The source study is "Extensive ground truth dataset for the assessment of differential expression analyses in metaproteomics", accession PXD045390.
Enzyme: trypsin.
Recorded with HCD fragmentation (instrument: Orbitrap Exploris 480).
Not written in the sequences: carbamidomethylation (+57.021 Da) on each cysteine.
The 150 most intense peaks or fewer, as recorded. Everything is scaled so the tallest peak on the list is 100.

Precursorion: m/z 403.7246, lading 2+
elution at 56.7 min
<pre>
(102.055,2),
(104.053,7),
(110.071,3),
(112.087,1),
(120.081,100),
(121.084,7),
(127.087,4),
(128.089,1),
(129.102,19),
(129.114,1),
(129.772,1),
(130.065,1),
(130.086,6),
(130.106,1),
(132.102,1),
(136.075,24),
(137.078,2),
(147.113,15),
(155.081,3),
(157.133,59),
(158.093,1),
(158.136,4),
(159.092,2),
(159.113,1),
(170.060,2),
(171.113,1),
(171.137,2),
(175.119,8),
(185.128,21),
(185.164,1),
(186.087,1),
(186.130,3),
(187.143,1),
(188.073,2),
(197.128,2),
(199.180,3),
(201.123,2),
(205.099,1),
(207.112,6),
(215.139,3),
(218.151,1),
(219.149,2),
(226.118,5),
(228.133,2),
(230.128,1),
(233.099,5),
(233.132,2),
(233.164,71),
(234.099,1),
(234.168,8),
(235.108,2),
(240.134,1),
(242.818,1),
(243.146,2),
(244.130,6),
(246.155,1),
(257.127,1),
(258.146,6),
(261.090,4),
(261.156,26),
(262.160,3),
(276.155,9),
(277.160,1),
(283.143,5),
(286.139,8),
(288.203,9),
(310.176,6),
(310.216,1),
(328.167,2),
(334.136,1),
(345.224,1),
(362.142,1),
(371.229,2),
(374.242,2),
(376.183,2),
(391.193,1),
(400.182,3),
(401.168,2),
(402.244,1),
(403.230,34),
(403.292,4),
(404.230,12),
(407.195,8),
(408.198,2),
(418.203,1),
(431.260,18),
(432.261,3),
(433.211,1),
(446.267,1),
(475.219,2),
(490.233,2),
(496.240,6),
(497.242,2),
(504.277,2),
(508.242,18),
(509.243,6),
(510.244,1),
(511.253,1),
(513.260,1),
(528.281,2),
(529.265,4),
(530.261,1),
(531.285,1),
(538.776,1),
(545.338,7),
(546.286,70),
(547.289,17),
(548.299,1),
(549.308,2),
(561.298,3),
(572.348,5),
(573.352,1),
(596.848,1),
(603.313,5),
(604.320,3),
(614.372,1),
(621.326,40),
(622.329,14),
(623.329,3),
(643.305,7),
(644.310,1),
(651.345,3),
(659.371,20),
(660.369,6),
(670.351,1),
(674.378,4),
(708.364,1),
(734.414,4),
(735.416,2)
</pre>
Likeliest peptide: FIDGLNK [99%]
Formula: C37H59N9O11 | Intensity explained: 48% | Cleavages seen: 6 of 6 | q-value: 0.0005 | Neutral mass: 805.435 Da | Residues whose order the peaks leave open: none
Fragment annotation:
120.081  immonium F
121.084  immonium F isotope
129.102  y(1)-H2O
130.086  y(1)-NH3
147.113  y(1)
171.113  internal GL
228.133  internal LN
233.164  a(2)
234.168  a(2) isotope
243.146  b(2)-H2O
244.130  y(2)-NH3
261.156  b(2)
262.160  b(2) isotope
286.139  internal IDG
374.242  y(3)
376.183  b(3)
400.182  internal DGLN
431.260  y(4)
432.261  y(4) isotope
433.211  b(4)
528.281  b(5)-H2O
529.265  y(5)-NH3
546.286  b(5)
547.289  b(5) isotope
643.305  b(6)-NH3
644.310  b(6)-NH3 isotope
659.371  y(6)
660.369  y(6) isotope